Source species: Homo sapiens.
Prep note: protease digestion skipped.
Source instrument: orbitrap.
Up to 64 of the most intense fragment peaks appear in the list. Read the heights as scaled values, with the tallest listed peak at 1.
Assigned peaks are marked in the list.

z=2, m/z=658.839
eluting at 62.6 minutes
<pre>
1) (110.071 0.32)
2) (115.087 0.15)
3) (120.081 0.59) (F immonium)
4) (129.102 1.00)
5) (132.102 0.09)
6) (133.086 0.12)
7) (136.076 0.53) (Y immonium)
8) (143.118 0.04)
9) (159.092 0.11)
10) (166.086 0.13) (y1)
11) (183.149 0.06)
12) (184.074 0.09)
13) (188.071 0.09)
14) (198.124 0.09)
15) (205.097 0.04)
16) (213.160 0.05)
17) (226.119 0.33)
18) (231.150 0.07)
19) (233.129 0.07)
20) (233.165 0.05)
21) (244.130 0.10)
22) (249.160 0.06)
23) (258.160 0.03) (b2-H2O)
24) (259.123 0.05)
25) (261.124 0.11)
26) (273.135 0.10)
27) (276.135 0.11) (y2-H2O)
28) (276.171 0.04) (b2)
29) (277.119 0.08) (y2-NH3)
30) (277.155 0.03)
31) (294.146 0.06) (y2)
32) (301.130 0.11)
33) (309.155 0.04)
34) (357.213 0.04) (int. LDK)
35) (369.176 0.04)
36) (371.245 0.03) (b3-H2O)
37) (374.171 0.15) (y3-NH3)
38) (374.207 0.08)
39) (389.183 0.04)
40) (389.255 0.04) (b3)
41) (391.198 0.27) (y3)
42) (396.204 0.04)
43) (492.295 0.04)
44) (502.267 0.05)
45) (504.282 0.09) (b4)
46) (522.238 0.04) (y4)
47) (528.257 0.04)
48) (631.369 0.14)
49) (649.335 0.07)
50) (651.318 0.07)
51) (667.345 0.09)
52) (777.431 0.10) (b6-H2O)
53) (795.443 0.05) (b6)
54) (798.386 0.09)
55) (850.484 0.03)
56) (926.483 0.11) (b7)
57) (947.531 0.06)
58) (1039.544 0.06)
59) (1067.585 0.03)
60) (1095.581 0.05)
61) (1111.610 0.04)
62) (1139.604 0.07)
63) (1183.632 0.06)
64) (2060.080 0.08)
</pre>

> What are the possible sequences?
{"KFLDKYMPQF": 0.98}

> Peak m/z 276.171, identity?
m/z: 276.171 | Ion: b2 | Description: the first 2 residues (KF), charge 1+

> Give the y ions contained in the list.
y1, y2, y3 and y4.

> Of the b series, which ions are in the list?
b2, b3, b4, b6 and b7.

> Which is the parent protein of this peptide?
Oligoribonuclease, mitochondrial (REXO2, Q9Y3B8), residues 149 to 158.